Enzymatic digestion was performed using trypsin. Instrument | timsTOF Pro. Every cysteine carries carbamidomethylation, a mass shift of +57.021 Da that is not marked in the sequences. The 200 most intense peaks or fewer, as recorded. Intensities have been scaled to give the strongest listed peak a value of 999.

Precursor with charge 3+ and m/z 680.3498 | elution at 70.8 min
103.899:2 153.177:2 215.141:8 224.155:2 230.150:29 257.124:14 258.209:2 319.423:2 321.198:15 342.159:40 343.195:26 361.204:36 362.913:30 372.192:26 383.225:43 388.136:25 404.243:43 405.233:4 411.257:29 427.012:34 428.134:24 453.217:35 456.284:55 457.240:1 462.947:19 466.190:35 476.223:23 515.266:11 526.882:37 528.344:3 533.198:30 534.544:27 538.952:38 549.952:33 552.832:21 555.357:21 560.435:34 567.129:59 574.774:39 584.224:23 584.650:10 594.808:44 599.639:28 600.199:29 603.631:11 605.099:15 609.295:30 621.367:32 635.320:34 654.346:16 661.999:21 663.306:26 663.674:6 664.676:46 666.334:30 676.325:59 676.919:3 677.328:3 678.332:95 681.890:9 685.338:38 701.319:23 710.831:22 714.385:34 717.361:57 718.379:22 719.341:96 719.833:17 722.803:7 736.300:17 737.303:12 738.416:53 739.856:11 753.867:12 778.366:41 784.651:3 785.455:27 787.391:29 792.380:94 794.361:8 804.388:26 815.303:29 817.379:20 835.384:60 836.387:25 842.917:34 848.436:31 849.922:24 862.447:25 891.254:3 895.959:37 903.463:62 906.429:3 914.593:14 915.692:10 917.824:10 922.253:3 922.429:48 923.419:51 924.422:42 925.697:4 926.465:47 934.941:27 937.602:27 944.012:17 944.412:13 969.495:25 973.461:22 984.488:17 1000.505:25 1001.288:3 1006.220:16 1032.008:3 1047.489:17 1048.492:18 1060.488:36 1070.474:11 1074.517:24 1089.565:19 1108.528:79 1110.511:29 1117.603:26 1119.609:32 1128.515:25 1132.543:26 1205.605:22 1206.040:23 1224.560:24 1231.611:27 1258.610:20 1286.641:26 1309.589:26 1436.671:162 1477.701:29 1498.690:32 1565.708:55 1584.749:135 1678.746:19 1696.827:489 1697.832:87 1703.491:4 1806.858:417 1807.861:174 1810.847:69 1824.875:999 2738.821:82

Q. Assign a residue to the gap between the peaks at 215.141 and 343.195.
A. Observed difference: 128.054. Matching residue: glutamine (Q). Residue mass: 128.059.

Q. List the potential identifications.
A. TIQLFGRN[Deamidated]SVSGTYGYFK (fairly confident, 95%)

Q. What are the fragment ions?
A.
1824.875 → y16
1696.827 → y15
1806.858 → y16-H2O
1807.861 → y16-H2O isotope
1436.671 → y13
792.380 → y14 2+
1697.832 → y15 isotope
1108.528 → y10
835.384 → y7
456.284 → b4
1565.708 → y14-H2O
922.429 → y8
778.366 → y6
343.195 → b3
1117.603 → b10
969.495 → y17 2+
1000.505 → b9-H2O
836.387 → y7 isotope
476.223 → internal FGRN[Deamidated]
817.379 → y7-H2O
215.141 → b2
457.240 → y3

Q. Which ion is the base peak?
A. The peak at m/z 1824.875 comes from y16, that is, the last 16 residues (QLFGRNSVSGTYGYFK), charge 1+.

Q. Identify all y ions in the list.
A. y3, y6, y7, y8, y10, y13, y14, y15, y16 and y17.

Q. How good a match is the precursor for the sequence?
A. m/z (calc) = 680.3459; error = +5.7 ppm.

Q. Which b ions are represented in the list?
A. b2, b3, b4 and b10.